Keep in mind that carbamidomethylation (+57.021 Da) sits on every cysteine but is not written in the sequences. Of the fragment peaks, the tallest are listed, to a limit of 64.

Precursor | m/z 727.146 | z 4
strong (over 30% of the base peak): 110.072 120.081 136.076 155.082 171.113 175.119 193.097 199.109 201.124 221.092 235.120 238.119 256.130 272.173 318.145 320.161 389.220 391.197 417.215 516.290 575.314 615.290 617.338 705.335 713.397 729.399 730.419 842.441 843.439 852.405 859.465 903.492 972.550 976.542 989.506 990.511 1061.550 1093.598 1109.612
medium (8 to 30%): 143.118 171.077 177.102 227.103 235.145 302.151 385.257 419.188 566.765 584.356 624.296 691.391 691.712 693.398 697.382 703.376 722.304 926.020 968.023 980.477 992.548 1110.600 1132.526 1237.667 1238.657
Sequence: TPGYVVTPHTM[Oxidation]NLLKQHLEITGGQVR
Probability correct: 90%
Modifications: oxidation on M11 | Calculated mass: 2904.5280 Da | Backbone bonds with an ion: 9 of 25 | Protein: Glutamine--tRNA ligase (QARS1, P47897) | Species: Homo sapiens | Order not fixed by the main ion series: T1-P2, Y4-K15, I20-T21, G22-V25
Interpreted peaks: 175.12: y1 | 516.29: y5 | 730.42: y7 | 859.47: y8 | 972.55: y9 | 1109.61: y10 | 1237.67: y11 | 199.11: b2 | 256.13: b3 | 713.40: y7-NH3 | 842.44: y8-NH3 | 238.12: b3-H2O | 171.11: a2 | 318.15: internal-PGY | 320.16: internal-GYV | 417.22: internal-PGYV | 110.07: H immonium | 136.08: Y immonium

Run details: The sample was sourced from Homo sapiens. The protease here was trypsin. Peptides were fragmented with HCD.